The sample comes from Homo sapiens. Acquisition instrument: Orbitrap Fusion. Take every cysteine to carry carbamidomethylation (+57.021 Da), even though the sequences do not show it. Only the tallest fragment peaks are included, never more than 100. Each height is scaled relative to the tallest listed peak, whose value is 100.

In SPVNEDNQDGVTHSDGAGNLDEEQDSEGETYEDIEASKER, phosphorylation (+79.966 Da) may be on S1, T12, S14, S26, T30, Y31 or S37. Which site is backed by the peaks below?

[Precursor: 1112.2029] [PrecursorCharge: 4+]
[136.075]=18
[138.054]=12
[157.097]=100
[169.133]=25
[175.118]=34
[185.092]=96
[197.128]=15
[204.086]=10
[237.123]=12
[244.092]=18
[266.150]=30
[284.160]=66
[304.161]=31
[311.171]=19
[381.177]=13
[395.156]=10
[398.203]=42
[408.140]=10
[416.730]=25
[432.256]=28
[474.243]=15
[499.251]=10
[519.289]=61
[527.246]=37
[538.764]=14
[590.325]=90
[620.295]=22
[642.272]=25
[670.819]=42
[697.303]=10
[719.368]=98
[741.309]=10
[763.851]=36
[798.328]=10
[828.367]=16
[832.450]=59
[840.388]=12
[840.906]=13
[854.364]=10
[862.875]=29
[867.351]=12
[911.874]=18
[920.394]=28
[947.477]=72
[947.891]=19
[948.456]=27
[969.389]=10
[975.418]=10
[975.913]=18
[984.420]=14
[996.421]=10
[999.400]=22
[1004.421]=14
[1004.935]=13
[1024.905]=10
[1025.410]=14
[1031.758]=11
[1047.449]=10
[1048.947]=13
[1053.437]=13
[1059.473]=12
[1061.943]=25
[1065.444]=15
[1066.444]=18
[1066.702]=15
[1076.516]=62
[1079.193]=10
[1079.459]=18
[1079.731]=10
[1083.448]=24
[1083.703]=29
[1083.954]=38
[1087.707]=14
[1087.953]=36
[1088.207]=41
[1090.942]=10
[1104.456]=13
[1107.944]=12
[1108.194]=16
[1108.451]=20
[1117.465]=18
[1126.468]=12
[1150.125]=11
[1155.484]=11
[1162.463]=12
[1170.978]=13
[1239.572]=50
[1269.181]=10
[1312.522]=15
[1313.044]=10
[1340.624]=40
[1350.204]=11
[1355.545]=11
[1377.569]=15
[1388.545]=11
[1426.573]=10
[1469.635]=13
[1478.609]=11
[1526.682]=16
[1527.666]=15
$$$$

y_11++ at 670.819, y_13++ at 763.851 and y_11 at 1340.624 can be matched with the modification on S26, but not with it on T30. On the basis of y_11++ at 670.819, y_10 at 1239.572 and y_11 at 1340.624, the site that fits is S26, not Y31. When tested against y_5 at 590.325, y_6 at 719.368 and y_8 at 947.477, the placement at S26 holds and the placement at S37 does not. Result: site S26, SPVNEDNQDGVTHSDGAGNLDEEQDS[Phospho]EGETYEDIEASKER.

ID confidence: near certain, 98%
Matched peaks:
175.12  y_1
304.16  y_2
432.26  y_3
519.29  y_4
590.33  y_5
719.37  y_6
832.45  y_7
416.73  y_7++
947.48  y_8
474.24  y_8++
1076.52  y_9
538.76  y_9++
1239.57  y_10
620.30  y_10++
1340.62  y_11
670.82  y_11++
1526.68  y_13
763.85  y_13++
828.37  y_14++
911.87  y_15++
969.39  y_16++
1162.46  y_19++
1350.20  y_36+++
185.09  b_2
284.16  b_3
398.20  b_4
527.25  b_5
642.27  b_6
999.40  b_9
1155.48  b_11
697.30  b_13++
798.33  b_15++
947.89  b_19++
1061.94  b_21++
1126.47  b_22++
1312.52  b_25++
862.88  y_15-H3PO4++
920.39  y_16-H3PO4++
984.42  y_17-H3PO4++
1024.91  y_17-NH3++
1048.95  y_18-H3PO4++
1170.98  y_20-H3PO4++
1313.04  y_23-H3PO4++
1388.55  y_24-H2O++
266.15  b_3-H2O
381.18  b_4-NH3
867.35  b_8-NH3
1053.44  b_21-NH3++
1117.47  b_22-H2O++
157.10  a_2
499.25  a_5
1087.71  precursor-H3PO4++++
1107.94  precursor-NH3++++
169.13  internal PV-CO
197.13  internal PV
244.09  internal NE
311.17  internal PVN
408.14  internal YED
136.08  immonium Y
1025.41  y_17-NH3++ M+1
1087.95  precursor-H3PO4++++ M+1
1088.21  precursor-H3PO4++++ M+2
1108.19  precursor-NH3++++ M+1
1108.45  precursor-NH3++++ M+2
1527.67  y_13 M+1